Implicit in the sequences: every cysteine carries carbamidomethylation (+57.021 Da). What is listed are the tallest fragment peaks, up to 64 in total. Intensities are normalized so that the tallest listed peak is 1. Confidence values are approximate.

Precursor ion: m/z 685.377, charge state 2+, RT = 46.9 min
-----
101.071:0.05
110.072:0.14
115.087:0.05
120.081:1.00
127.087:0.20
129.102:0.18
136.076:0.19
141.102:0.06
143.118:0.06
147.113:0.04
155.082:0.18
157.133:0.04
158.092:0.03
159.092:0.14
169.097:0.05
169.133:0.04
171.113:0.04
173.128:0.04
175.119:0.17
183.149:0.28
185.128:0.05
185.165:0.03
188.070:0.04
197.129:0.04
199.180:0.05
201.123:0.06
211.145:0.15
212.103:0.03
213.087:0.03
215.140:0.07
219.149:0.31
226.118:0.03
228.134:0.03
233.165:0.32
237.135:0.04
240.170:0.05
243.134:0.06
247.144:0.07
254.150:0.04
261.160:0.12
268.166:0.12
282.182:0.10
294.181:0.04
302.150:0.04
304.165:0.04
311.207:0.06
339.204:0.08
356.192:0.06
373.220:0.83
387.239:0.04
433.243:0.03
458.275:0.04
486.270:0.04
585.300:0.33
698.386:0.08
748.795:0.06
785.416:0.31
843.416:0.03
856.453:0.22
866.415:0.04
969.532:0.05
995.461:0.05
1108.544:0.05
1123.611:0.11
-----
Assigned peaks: y1 at 175.12; y3 at 373.22; y5 at 585.30; y6 at 698.39; y7 at 785.42; y8 at 856.45; y9 at 969.53; y11 at 1123.61; b2 at 247.14; b3 at 304.17; y1-NH3 at 158.09; y3-NH3 at 356.19; a2 at 219.15; internal-GP-CO at 127.09; internal-GP at 155.08; internal-LA-CO at 157.13; internal-SL-CO at 173.13; internal-PL-CO at 183.15; internal-LA at 185.13; internal-SL at 201.12; internal-PL at 211.15; internal-PD at 213.09; internal-GPL at 268.17; internal-PLA at 282.18; internal-FGP at 302.15; internal-GPLA at 339.20; immonium F at 120.08
Suggested sequence: VFGPLASLPDPTR (near certain, 99%)
Modifications: none
Share of listed intensity explained: 67%
Cleavages seen: 9 of 12
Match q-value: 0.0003
Stretches of unproven order: V1-F2, P9-D10, P11-T12

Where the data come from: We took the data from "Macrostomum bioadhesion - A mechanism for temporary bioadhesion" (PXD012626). Origin (species): Macrostomum lignano. Conditions of this sample: strain: DV1. The protease used was trypsin. Recorded with HCD fragmentation (instrument: Q Exactive).